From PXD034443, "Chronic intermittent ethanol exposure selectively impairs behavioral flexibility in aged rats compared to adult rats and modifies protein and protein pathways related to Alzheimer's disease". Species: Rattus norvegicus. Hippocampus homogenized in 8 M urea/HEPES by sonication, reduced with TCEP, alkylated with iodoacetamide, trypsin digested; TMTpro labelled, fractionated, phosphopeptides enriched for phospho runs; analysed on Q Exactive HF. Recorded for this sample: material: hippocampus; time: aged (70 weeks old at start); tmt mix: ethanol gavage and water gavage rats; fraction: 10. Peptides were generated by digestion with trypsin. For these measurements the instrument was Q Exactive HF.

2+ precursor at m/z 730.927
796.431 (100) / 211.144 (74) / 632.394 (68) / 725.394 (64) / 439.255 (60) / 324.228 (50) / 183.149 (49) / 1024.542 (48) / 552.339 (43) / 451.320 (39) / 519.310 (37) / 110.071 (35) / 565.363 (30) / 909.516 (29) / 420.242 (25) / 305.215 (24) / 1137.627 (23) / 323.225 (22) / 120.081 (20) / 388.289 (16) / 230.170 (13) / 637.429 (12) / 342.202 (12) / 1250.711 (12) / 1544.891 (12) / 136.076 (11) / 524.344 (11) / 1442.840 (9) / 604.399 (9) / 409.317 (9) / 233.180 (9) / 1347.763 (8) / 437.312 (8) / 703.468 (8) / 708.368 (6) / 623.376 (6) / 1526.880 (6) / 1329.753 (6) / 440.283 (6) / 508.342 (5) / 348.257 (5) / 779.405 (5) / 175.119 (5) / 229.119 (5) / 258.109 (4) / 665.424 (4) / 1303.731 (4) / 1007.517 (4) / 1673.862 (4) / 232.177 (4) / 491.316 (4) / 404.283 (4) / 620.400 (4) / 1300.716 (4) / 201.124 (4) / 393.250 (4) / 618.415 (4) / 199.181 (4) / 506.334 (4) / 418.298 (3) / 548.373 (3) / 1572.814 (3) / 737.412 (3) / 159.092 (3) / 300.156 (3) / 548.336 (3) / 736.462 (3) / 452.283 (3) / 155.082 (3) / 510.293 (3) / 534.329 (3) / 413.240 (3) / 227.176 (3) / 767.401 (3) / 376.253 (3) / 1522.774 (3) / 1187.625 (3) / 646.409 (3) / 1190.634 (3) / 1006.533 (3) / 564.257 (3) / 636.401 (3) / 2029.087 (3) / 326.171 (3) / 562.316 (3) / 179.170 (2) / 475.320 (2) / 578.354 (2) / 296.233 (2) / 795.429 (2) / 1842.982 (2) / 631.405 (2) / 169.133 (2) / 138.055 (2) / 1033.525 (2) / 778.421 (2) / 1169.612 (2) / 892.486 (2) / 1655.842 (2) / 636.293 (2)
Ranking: {"LPLLDIAC(cam)NK(tmtpro)": "confident"}
Monoisotopic mass: 1459.8393 Da
Explained intensity: 64%
Bonds covered: 9 of 9
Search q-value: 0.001
Organism: Rattus norvegicus
Neutral mass: 1459.839 Da
Stretches of unproven order: none
Identified fragments: a2 = 183.15, int(LL-CO) = 199.18, int(LD-CO) = 201.12, b2 = 211.14, int(LL) = 227.18, int(LD) = 229.12, a3 = 296.23, int(DIA) = 300.16, cleaved tag = 305.22, b3 = 324.23, int(LLD) = 342.20, a4 = 409.32, int(LDIA) = 413.24, b4 = 437.31, int(PLLD) = 439.26, y1 = 451.32, a5 = 524.34, b5-H2O = 534.33, y2-NH3 = 548.34, b5 = 552.34, y2 = 565.36, int(PLLDIA) = 623.38, a6 = 637.43, b6 = 665.42, y3-NH3 = 708.37, y3 = 725.39, b7 = 736.46, y4-H2O = 778.42, y4-NH3 = 779.41, y4 = 796.43, y5-NH3 = 892.49, y5 = 909.52, y6-H2O = 1006.53, y6-NH3 = 1007.52, y6 = 1024.54, y7 = 1137.63, y8 = 1250.71, y9-H2O = 1329.75, y9 = 1347.76